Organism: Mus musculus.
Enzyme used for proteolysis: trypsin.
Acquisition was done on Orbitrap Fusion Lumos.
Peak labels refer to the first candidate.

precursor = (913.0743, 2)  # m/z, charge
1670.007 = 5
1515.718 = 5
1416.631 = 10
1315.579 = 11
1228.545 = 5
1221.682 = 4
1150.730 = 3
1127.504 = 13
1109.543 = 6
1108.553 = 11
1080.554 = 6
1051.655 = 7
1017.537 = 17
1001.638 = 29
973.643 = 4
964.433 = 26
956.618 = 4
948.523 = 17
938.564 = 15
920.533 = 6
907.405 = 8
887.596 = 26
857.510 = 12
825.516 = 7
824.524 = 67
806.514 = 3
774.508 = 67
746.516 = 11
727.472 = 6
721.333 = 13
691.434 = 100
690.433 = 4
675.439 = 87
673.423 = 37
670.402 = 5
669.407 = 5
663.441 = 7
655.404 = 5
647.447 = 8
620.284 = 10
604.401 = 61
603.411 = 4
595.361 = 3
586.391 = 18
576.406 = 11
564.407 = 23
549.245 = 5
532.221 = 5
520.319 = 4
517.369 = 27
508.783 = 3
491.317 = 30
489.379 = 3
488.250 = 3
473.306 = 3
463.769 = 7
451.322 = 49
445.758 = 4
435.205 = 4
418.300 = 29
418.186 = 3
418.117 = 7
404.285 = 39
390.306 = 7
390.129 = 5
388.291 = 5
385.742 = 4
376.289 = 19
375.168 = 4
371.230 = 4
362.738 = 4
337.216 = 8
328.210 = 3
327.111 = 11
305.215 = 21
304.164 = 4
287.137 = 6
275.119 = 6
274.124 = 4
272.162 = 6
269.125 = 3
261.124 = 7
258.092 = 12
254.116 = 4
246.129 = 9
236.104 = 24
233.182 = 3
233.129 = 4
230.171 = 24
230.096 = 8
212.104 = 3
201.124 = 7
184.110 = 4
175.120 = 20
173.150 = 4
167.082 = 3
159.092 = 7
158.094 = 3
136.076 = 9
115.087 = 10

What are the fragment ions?
y1 +K(+304.21) (451.322) | y2 +I (564.407) | y3 +Y (727.472) | y4 +P (824.524) | y5 +N (938.564) | y6 +L (1051.655) | y7 +V (1150.730) | b1 +(+304.21)-V (404.285) | b2 +S (491.317) | b3 +L (604.401) | b4 +A (675.439) | b5 +V (774.508) | b6 +L (887.596) | b7 +N (1001.638) | y4-H2O (806.514) | b2-H2O (473.306) | b3-H2O (586.391) | a1 (376.289) | a3 (576.406) | a4 (647.447) | a5 (746.516) | a7 (973.643) | NP-CO internal (184.110) | SL internal (201.124) | NP internal (212.104) | PY-CO internal (233.129) | PY internal (261.124) | SLA internal (272.162) | SLAV internal (371.230) | NPY internal (375.168) | LNPY internal (488.250) | immonium Y (136.076) | tag ion (305.215)

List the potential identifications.
(+304.21)-VSLAVLNPYIK(+304.21)
Estimated confidence: 90%

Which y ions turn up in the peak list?
y1, y2, y3, y4, y5, y6 and y7.

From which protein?
ATP synthase peripheral stalk subunit OSCP, mitochondrial (Atp5po, Q9DB20), residues 74 to 84.

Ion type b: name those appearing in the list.
b1, b2, b3, b4, b5, b6 and b7.

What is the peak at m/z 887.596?
It is b6 at m/z 887.596: the first 6 residues (VSLAVL), charge 1+.